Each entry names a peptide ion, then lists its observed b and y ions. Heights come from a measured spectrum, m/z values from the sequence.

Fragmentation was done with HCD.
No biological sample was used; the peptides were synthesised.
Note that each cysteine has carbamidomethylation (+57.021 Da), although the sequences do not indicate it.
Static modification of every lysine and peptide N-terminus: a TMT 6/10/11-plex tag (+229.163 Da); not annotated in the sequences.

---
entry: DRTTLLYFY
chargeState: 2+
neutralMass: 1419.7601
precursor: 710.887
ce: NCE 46
x: [816.478,408.742,703.394,352.200,182.081,345.197,929.562,329.150,465.285,501.298,1076.578,602.346]
intensity: [100,74,63,61,54,52,41,37,30,30,9,7]
ion: ["b5","b5²⁺","b4","b4²⁺","y1","b1","b6","y2","b6²⁺","b2","y8","b3"]